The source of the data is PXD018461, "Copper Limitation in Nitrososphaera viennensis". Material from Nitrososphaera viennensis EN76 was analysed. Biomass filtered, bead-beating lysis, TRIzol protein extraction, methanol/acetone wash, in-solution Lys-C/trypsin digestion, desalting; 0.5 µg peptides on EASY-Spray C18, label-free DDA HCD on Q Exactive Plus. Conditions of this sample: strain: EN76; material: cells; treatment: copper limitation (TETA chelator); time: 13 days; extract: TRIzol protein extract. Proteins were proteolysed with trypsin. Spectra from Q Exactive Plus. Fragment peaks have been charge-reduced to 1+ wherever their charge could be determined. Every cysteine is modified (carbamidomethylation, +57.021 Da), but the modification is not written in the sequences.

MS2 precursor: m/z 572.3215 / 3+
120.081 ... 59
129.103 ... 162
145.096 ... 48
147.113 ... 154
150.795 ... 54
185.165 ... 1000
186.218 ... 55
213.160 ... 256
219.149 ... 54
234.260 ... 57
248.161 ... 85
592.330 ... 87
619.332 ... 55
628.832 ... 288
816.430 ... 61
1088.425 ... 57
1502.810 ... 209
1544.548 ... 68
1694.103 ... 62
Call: LVFVHGGGKEVTATATK
Reliability: 0.90
Other candidates: none close
PTMs: none
Molecular formula: C77H127N21O23
Explained intensity: 80%
Backbone bonds with an ion: 5 of 16
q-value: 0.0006
Protein's organism: Nitrososphaera viennensis
Residues the ladder does not order: L1-V2, F3-V4, H5-V11, T12-A15
Marked peaks: 120.081 -> imm(F), 129.103 -> y1-H2O, 147.113 -> y1, 185.165 -> a2, 213.160 -> b2, 248.161 -> y2, 592.330 -> y6, 628.832 -> y13 2+, 1502.810 -> y15